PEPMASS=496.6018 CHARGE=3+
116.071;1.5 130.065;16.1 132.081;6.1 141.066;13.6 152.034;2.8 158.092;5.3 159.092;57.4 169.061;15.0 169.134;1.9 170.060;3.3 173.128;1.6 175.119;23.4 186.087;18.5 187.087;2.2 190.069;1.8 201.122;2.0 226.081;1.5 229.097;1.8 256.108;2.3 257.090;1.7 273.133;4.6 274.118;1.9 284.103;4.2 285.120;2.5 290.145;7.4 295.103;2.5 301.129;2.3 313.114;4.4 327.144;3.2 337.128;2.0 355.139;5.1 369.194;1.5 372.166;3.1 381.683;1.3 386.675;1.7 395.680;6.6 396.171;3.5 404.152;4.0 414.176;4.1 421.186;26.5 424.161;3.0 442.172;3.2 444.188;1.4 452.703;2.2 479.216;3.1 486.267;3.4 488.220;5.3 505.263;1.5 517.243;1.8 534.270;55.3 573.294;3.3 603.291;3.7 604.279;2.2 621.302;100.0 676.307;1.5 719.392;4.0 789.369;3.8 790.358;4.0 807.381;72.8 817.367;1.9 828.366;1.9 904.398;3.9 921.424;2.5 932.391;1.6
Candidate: TSGEVVPVTLSEAAK
ID confidence: uncertain
Observed mass: 1486.784 Da
Ion assignments: 505.263 -> y5; 719.392 -> y7; 573.294 -> b6; 201.122 -> y2-NH3
Another precursor seems to contribute: ANWSLMDR, charge 2, m/z 496.73; its peaks: 175.119 -> y1; 186.087 -> b2; 290.145 -> y2; 372.166 -> b3; 421.186 -> y3; 534.270 -> y4; 621.302 -> y5; 807.381 -> y6; 921.424 -> y7

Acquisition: This one is from Segatella baroniae B14. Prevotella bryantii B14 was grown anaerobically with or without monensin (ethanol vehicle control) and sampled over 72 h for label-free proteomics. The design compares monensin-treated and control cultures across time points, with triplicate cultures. Experimental condition: strain: B14; material: cells; medium: M2-B. The enzyme used for digestion was trypsin. Setup: Q Exactive HF, HCD.